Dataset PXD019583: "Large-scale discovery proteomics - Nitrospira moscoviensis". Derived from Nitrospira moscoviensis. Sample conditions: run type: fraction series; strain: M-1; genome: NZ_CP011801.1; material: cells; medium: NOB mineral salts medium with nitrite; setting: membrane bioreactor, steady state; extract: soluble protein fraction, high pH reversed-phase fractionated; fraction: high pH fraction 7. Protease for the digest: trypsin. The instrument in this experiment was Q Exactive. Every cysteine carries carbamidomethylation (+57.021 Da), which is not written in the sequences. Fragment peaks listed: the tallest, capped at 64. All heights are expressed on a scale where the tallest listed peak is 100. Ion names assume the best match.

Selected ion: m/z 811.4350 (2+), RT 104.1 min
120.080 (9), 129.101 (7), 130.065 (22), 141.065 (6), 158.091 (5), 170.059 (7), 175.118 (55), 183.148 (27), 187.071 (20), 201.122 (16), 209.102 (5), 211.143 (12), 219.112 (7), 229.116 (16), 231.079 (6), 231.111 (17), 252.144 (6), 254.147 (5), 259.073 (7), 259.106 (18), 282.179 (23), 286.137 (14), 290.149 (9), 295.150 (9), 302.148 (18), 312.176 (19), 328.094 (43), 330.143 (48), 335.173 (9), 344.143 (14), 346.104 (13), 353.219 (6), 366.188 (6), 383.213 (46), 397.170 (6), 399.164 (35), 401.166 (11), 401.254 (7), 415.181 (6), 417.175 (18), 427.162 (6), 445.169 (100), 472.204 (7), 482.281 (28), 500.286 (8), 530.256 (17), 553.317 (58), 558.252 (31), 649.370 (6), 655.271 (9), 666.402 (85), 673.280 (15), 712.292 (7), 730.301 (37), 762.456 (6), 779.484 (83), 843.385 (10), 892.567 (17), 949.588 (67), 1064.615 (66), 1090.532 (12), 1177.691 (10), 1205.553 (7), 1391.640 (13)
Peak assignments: 175.12 y1; 312.18 y2; 383.21 y3; 482.28 y4; 553.32 y5; 666.40 y6; 779.48 y7; 892.57 y8; 949.59 y9; 1064.62 y10; 1177.69 y11; 259.11 b2; 330.14 b3; 445.17 b4; 558.25 b5; 673.28 b6; 730.30 b7; 843.39 b8; 158.09 y1-NH3; 295.15 y2-NH3; 366.19 y3-NH3; 649.37 y6-NH3; 762.46 y7-NH3; 427.16 b4-H2O; 655.27 b6-H2O; 712.29 b7-H2O; 231.11 a2; 302.15 a3; 417.18 a4; 530.26 a5; 187.07 int. AD; 201.12 int. DL-CO; 209.10 int. AH; 219.11 int. FA; 229.12 int. DL; 286.14 int. LDG; 344.14 int. DLD; 401.17 int. DLDG; 415.18 int. ADLD; 120.08 imm F
Suggested sequence: [-17.0265]-QFADLDGLILAVAHR
How sure: very strong
Modified residues: cyclisation to pyroglutamate on the N-terminus
Theoretical neutral mass: 1620.8624 Da
Mass error: -4.3 ppm
Bond coverage: 13 of 14
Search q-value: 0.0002
Organism: Nitrospira moscoviensis
Observed mass: 1620.855 Da
Residues the ladder does not order: Q1-F2